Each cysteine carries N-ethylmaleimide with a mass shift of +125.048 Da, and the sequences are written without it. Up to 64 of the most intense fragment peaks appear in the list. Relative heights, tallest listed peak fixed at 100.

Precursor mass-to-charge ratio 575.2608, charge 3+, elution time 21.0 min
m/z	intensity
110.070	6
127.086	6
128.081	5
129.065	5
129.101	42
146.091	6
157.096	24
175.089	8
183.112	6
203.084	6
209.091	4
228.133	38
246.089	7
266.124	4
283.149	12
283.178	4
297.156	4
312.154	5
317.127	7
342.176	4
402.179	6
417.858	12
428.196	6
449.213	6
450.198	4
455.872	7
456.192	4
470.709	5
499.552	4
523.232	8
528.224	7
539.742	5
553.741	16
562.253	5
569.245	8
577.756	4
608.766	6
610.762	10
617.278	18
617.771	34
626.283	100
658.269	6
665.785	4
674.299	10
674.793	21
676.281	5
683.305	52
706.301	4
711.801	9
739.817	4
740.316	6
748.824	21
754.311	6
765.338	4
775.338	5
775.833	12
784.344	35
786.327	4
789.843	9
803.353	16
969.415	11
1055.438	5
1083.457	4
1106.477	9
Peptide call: GVAMNPVDHPHGGGNHQ, probability 99%
Modified residues: none
Bond coverage: 10 of 16
Termini: one end was not made by the enzyme
Residues whose order the peaks leave open: G1-V2, G12-Q17
Marked peaks:
immonium H	110.070
y1-H2O	129.065
a2	129.101
b2	157.096
internal-AM-CO	175.089
internal-AM	203.084
b3	228.133
internal-MN	246.089
y2-H2O	266.124
internal-PVD	312.154
internal-AMN	317.127
y8++	402.179
internal-PVDH	449.213
b5-NH3	456.192
y9++	470.709
y14+++	499.552
y15+++	523.232
y10++	528.224
y6	569.245
y11++	577.756
y12-H2O++	617.278
y12-NH3++	617.771
y12++	626.283
y13-H2O++	674.299
y13-NH3++	674.793
y13++	683.305
y7	706.301
y14-H2O++	739.817
y14-NH3++	740.316
y14++	748.824
y15-H2O++	775.338
y15-NH3++	775.833
y15++	784.344
y8-NH3	786.327
y8	803.353
y10	1055.438

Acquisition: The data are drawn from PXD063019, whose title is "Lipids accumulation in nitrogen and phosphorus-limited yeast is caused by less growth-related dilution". Organisms in this study: Yarrowia lipolytica and Rhodotorula toruloides. The sample: strain: IFO0880; material: cells; method: label-free data-dependent acquisition, Orbitrap Fusion Lumos. The proteins had been digested by trypsin. Fragmented by HCD.